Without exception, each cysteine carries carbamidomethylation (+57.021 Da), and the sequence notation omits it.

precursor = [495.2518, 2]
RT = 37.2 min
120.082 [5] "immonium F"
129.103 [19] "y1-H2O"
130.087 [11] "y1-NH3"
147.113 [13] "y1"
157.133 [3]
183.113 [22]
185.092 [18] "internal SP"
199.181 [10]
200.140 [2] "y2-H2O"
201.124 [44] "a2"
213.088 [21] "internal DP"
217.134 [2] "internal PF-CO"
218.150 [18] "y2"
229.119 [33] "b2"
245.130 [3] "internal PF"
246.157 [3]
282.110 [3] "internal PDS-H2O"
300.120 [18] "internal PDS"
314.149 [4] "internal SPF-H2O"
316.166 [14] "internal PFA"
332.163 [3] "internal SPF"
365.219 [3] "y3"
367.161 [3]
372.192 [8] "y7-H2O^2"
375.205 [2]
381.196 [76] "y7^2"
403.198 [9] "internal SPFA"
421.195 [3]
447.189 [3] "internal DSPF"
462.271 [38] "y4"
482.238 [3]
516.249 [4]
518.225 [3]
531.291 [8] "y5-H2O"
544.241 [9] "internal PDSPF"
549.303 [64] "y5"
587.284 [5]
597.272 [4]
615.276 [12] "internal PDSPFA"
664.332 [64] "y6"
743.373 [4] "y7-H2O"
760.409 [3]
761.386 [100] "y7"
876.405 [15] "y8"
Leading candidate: IDPDSPFAK 99%
PTMs: none
Molecular formula: C45H68N10O15
Theoretical neutral mass: 988.4866 Da
Error: +2.5 ppm
Backbone bonds with an ion: 8 of 8
Source protein: ATP-dependent helicase (BruAb1_1754, Q57BB2)
Location: 1010-1018
Residues the ladder does not order: none

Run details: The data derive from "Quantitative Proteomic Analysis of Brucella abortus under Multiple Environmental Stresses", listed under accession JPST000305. The biological source of the sample is Brucella abortus. Experimental condition: strain: 104-M; material: cells. Protease: trypsin. The instrument used was Q Exactive.